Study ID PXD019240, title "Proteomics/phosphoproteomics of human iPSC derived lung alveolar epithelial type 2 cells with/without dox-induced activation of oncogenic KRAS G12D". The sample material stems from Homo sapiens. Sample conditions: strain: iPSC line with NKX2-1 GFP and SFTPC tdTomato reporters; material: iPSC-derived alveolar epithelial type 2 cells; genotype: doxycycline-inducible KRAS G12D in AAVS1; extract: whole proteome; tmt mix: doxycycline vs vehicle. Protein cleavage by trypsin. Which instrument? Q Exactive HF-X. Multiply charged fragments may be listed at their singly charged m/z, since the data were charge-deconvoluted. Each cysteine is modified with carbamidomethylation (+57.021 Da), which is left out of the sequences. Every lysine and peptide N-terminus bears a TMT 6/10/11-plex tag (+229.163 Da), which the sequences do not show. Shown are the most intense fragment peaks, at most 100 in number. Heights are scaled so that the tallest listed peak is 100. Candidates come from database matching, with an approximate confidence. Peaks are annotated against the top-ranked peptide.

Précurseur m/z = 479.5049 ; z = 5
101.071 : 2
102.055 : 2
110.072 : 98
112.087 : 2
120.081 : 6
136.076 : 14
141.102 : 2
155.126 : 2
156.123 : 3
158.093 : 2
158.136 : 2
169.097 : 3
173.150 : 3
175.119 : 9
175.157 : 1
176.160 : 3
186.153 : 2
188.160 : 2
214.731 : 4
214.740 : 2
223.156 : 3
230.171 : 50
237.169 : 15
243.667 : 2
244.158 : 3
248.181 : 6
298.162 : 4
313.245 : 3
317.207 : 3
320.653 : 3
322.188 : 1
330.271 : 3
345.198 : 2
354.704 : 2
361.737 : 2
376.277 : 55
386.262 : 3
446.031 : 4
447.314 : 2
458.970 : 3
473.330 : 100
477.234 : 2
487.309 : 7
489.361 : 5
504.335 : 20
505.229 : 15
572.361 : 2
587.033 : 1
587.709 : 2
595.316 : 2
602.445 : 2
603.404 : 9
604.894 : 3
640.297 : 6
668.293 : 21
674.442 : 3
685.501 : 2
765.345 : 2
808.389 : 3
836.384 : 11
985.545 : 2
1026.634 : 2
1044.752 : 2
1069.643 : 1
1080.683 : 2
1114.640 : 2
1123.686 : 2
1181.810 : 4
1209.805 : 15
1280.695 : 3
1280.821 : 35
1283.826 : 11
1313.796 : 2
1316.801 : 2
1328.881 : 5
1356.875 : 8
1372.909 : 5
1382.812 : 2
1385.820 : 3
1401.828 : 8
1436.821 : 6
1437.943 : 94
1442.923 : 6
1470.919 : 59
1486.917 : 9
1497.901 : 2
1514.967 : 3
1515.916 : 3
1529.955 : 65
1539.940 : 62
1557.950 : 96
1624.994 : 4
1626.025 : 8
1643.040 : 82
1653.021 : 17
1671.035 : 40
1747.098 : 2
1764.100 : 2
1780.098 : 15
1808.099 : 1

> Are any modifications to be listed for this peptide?
Nope.

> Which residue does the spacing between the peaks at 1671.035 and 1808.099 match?
A gap of 137.064 fits histidine (H), residue mass 137.059.

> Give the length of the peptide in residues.
Residues: 12.

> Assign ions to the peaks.
| m/z | ion |
|---|---|
| 376.277 | y1 |
| 473.330 | y2 |
| 237.169 | y2 2+ |
| 1209.805 | b4 |
| 1356.875 | b5 |
| 1470.919 | b6 |
| 1557.950 | b7 |
| 1671.035 | b8 |
| 1808.099 | b9 |
| 1539.940 | b7-H2O |
| 1653.021 | b8-H2O |
| 1044.752 | a3 |
| 1181.810 | a4 |
| 1328.881 | a5 |
| 1442.923 | a6 |
| 1529.955 | a7 |
| 1643.040 | a8 |
| 1780.098 | a9 |
| 101.071 | Imm-Q |
| 110.072 | Imm-H |
| 120.081 | Imm-F |
| 230.171 | whole tag |

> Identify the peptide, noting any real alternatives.
QKKHFNSLHIPK
Probability correct: 0.99

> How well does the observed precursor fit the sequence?
A theoretical m/z of 479.5048 puts the error at +0.1 ppm.

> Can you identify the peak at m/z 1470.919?
What appears at m/z 1470.919 is b6, namely the first 6 residues (QKKHFN), charge 1+.

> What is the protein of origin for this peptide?
Ribosome biogenesis protein BMS1 homolog (BMS1, Q14692), residues 1157 to 1168.